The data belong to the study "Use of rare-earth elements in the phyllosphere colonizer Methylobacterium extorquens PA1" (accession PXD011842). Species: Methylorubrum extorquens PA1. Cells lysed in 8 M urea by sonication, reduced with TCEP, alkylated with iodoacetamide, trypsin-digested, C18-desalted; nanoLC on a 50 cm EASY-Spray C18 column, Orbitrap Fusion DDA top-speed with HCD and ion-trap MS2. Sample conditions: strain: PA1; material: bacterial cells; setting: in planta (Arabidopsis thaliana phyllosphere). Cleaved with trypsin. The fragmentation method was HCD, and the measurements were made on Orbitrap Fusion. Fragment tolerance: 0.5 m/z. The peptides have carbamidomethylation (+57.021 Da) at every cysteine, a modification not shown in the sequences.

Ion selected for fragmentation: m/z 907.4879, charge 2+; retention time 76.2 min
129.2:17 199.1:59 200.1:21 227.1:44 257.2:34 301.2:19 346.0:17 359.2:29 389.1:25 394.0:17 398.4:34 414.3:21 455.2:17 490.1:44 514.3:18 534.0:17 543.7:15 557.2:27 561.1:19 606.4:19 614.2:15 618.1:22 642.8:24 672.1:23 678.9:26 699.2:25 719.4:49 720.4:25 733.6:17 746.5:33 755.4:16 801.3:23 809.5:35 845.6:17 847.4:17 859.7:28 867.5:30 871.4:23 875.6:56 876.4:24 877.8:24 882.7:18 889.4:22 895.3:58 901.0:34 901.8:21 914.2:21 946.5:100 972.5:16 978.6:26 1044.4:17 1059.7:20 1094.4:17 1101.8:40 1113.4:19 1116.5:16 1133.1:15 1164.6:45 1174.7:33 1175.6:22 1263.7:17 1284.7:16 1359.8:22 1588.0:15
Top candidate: ILIDGQDIAGVTQDSLR (prob. 99%)
Mods: none
Chemical formula: C77H132N22O28
Mass error: +1.7 ppm
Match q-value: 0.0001
Protein's organism: Methylorubrum extorquens
Observed mass: 1812.961 Da
Residues the ladder does not order: I3-D4, G5-Q6, G10-V11, D14-R17
Annotation: 490.1 y_4+, 618.1 y_5+ +Q, 719.4 y_6+ +T, 875.6 y_8+ +GV, 946.5 y_9+ +A, 1059.7 y_10+ +I, 1174.7 y_11+ +D, 1359.8 y_13+ +GQ, 1588.0 y_15+ +ID, 227.1 b_2+ +IL, 455.2 b_4+ +ID, 755.4 b_7+ +GQD, 1284.7 y_12-H2O+, 978.6 b_10-H2O+, 199.1 a_2+, 720.4 y_6+ M+1, 876.4 y_8+ M+1, 1175.6 y_11+ M+1